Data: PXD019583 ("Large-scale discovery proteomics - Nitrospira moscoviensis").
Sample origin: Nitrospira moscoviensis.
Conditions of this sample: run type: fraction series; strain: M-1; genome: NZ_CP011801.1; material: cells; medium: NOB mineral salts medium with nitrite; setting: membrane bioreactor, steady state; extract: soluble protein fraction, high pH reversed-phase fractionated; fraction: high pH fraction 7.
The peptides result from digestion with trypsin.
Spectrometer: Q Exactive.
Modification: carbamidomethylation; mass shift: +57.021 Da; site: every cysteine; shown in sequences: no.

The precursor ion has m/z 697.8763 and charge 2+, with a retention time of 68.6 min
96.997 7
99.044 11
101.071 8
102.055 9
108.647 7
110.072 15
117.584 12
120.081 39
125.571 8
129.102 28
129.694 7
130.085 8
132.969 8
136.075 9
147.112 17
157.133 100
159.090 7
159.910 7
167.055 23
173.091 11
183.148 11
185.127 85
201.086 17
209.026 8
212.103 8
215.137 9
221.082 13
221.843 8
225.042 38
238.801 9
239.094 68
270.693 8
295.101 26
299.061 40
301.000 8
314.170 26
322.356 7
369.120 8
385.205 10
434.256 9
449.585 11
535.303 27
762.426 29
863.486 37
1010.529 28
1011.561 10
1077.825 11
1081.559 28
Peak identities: 147.112 [y1], 434.256 [y4], 535.303 [y5], 762.426 [y8], 863.486 [y9], 1010.529 [y10], 185.127 [b2], 314.170 [b3], 385.205 [b4], 129.102 [y1-H2O], 130.085 [y1-NH3], 157.133 [a2], 173.091 [internal-EA-CO], 201.086 [internal-EA], 102.055 [immonium E], 120.081 [immonium F]
Best hit: ALEAFTGAVTSSLK
Confidence in the match: near certain
Other contenders: n/a
Modified residues: none
Monoisotopic mass: 1393.7453 Da
Share of listed intensity explained: 51%
From protein: HU, DNA-binding transcriptional regulator, beta subunit (hupB, A0A0K2G735)
Position in protein: 24-37
Measured neutral mass: 1393.738 Da
Peptide ends: one end was not made by the enzyme